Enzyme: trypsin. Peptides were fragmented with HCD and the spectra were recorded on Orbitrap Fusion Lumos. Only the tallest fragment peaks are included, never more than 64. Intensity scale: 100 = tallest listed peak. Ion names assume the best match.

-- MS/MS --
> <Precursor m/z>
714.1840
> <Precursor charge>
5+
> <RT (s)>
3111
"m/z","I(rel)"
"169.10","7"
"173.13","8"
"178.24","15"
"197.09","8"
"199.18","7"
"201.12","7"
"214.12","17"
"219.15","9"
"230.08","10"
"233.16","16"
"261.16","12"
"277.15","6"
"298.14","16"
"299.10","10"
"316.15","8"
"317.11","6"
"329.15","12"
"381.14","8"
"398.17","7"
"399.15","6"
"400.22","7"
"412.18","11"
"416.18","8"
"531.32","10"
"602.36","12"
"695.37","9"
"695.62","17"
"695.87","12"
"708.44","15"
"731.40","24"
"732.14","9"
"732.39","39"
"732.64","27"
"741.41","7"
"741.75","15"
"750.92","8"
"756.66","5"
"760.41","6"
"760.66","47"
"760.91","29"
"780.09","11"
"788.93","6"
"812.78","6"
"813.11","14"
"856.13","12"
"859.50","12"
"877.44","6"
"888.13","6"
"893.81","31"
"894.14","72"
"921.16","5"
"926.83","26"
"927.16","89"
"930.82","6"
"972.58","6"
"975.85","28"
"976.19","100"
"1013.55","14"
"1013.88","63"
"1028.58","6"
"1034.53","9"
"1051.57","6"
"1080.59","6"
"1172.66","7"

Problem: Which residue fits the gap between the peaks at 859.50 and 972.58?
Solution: The spacing of 113.08 matches leucine or isoleucine (L/I), whose residue mass is 113.08.

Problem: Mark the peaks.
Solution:
mz,ion
197.09,b2-NH3
214.12,b2
298.14,internal DSI-H2O
299.10,internal NDS-H2O
316.15,internal DSI
317.11,internal NDS
329.15,b3
398.17,b4-H2O
399.15,b4-NH3
416.18,b4
531.32,y5
602.36,y6
731.40,y7
741.41,y21^3
741.75,y21^3 isotope
750.92,y15^2
812.78,y23^3
813.11,y23^3 isotope
859.50,y8
893.81,y25^3
894.14,y25^3 isotope
926.83,y26^3
972.58,y9
975.85,y27^3
1013.55,y28^3
1172.66,y11

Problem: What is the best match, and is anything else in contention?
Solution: VNDSILFVNEVDVREVTHSAAVEALKEAGSIVR - very strong

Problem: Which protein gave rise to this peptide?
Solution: Disks large homolog 4 (DLG4, P78352), residues 113 to 145.

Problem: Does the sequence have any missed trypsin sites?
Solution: Uncut after R14 and K26; total 2.

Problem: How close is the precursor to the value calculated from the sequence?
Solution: That is an error of +2.7 ppm, since the calculated m/z is 714.1821.